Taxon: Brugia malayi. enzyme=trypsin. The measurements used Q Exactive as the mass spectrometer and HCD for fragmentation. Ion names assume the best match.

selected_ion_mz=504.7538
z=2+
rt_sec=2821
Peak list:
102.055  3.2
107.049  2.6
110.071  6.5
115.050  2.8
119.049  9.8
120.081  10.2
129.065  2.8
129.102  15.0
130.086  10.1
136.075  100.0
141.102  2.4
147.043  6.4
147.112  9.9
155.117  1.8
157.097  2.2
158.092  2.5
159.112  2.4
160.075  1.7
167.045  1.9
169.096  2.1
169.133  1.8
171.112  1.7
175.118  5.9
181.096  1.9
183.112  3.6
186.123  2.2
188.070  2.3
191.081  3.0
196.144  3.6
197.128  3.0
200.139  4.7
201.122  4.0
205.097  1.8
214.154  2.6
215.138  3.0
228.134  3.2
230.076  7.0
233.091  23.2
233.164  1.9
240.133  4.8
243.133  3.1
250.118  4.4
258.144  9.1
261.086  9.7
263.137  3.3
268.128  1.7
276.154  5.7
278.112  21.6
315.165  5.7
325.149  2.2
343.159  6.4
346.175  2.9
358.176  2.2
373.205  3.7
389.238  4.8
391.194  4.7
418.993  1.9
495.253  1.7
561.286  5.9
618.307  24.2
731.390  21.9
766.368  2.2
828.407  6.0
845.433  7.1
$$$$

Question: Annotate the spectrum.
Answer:
147.112 y1 +K
276.154 y2 +E
389.238 y3 +L
561.286 y5 +GD
618.307 y6 +G
731.390 y7 +L
845.433 y8 +N
278.112 b2 +YN
391.194 b3 +L
129.102 y1-H2O
130.086 y1-NH3
258.144 y2-H2O
828.407 y8-NH3
261.086 b2-NH3
250.118 a2
115.050 GG internal
171.112 LG internal
200.139 NL-CO internal
215.138 LE-CO internal
228.134 NL internal
230.076 GGD internal
243.133 LE internal
343.159 LGGD internal
102.055 E immonium
136.075 Y immonium

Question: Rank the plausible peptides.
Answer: YNLGGDLEK (very high)

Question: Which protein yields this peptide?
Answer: Splicing factor 3B subunit 6 (bma-sftb-6, A0A0J9YA38), residues 131 to 139 (shared; other genes: 2).

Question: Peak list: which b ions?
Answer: b2 and b3.

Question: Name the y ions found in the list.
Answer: y1, y2, y3, y5, y6, y7 and y8.